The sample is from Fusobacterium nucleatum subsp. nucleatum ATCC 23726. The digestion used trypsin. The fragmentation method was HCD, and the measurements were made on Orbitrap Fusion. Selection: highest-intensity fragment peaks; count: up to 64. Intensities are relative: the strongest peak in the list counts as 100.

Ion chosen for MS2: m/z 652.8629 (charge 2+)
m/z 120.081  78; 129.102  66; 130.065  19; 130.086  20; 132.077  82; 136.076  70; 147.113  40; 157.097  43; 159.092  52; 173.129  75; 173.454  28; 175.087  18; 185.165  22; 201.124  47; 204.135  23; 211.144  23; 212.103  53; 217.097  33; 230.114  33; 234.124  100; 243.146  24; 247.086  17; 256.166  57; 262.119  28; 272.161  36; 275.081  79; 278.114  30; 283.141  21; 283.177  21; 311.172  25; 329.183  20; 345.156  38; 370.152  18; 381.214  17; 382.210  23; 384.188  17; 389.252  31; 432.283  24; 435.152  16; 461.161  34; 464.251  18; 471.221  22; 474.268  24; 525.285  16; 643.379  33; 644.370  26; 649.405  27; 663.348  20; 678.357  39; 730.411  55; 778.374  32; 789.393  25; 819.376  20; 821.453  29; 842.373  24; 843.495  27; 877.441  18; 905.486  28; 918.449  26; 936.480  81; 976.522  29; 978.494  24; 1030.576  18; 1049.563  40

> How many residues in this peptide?
Residue count: 12.

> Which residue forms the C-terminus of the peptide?
It is lysine (K).

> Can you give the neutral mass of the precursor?
By the relation M = (m/z − 1.00728) × 2, M is 1303.711 Da.

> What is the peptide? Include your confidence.
VGVLDGDFINKK
P(correct): 99%

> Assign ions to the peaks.
| m/z | ion |
|---|---|
| 120.081 | imm(F) |
| 129.102 | a2 |
| 130.086 | y1-NH3 |
| 147.113 | y1 |
| 157.097 | b2 |
| 256.166 | b3 |
| 389.252 | y3 |
| 435.152 | internal DGDF |
| 525.285 | y9++ |
| 649.405 | y5 |
| 821.453 | y7 |
| 936.480 | y8 |
| 1049.563 | y9 |
Probably co-isolated: GATVAVQGFGNVGK [z=2] - y2 204.135, b3 230.114, b4 329.183, y5 474.268, y7 678.357, y9 905.486, y10 976.522